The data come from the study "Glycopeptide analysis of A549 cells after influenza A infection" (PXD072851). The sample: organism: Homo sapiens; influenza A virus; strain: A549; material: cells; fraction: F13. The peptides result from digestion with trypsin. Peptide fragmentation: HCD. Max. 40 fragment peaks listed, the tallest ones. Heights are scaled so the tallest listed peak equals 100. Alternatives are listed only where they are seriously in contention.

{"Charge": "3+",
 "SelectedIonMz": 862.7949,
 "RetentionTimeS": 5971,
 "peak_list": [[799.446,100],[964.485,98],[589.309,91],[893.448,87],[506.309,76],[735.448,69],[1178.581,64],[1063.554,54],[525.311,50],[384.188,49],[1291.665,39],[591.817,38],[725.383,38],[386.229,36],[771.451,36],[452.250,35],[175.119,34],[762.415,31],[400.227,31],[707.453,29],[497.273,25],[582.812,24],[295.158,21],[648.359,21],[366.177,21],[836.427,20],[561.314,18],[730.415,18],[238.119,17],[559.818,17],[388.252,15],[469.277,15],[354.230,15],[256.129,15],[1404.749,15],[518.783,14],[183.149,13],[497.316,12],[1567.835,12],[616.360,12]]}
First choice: [TMTpro]-M[Oxidation]HPLPGTQLLDVAGGTGDIAFR [0.99]
Calculated mass: 2585.3596 Da | Intensity explained: 82% | Bond coverage: 12 of 21 | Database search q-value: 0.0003 | Species: Homo sapiens
Fragment annotation:
| m/z | ion |
|---|---|
| 175.119 | y1 |
| 506.309 | y4 |
| 836.427 | y8 |
| 893.448 | y9 |
| 964.485 | y10 |
| 1063.554 | y11 |
| 1178.581 | y12 |
| 1291.665 | y13 |
| 1404.749 | y14 |
| 452.250 | b1 |
| 589.309 | b2 |
| 295.158 | b2(2+) |
| 799.446 | b4 |
| 400.227 | b4(2+) |
| 591.817 | b8(2+) |
| 648.359 | b9(2+) |
| 762.415 | b11(2+) |
| 525.311 | b2-64 |
| 735.448 | b4-64 |
| 518.783 | b7-18(2+) |
| 582.812 | b8-18(2+) |
| 561.314 | a2 |
| 771.451 | a4 |
| 238.119 | int PGT-18 |
| 256.129 | int PGT |
| 384.188 | int PGTQ |
| 497.273 | int PGTQL |